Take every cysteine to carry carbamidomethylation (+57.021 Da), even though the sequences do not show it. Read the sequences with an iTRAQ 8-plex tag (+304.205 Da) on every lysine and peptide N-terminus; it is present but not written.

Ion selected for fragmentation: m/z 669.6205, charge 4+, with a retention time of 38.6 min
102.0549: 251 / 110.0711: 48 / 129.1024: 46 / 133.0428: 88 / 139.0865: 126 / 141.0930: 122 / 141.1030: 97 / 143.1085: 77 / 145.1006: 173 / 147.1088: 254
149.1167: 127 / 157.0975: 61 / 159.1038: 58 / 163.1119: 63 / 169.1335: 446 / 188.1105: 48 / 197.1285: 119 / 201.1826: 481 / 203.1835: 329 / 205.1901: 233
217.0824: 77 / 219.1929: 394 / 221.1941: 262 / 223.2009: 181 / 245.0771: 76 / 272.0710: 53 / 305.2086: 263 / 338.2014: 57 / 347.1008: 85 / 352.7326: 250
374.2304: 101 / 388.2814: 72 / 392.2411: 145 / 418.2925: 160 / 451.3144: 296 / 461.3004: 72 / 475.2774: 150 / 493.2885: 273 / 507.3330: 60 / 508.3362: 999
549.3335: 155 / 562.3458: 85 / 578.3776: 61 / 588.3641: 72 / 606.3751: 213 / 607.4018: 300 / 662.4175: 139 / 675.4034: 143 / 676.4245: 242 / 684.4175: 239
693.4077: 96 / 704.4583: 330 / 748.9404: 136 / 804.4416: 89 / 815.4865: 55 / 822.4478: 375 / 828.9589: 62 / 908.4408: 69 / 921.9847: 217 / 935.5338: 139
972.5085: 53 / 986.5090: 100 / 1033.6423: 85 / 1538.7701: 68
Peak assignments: [(102.0549, "immonium E"), (129.1024, "int. VG-CO"), (133.0428, "immonium C(cam)"), (157.0975, "int. VG"), (169.1335, "int. PV-CO"), (197.1285, "int. PV"), (217.0824, "int. SE"), (245.0771, "int. DE"), (305.2086, "cleaved tag"), (347.1008, "int. CAD"), (352.7326, "y4++"), (392.2411, "b1"), (451.3144, "y1"), (475.2774, "b2-H2O"), (493.2885, "b2"), (508.3362, "y2"), (562.3458, "int. KE"), (578.3776, "a3"), (588.3641, "b3-H2O"), (606.3751, "b3"), (607.4018, "y3"), (675.4034, "b4-H2O"), (684.4175, "b7++"), (693.4077, "b4"), (704.4583, "y4"), (748.9404, "b8++"), (804.4416, "b5-H2O"), (815.4865, "y5-H2O"), (822.4478, "b5"), (828.9589, "b9++"), (921.9847, "b11++"), (935.5338, "b6"), (986.5090, "b12++")]
Sequence: STISEIKECADEPVGK, very strong
Modified residues: only the fixed ones
Formula: C94[13C]21H195N28[15N]3O38S
Monoisotopic mass: 2674.4616 Da
Cleavages seen: 14 of 15
Residues whose order the peaks leave open: A10-D11

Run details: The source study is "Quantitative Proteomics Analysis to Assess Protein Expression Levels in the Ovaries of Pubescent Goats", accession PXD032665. The sample is from Capra hircus. Experimental condition: strain: Anhui white goat; material: ovary; itraq mix: prepubertal and pubertal ovaries. Proteins were subjected to digestion with trypsin. Spectra from Q Exactive HF.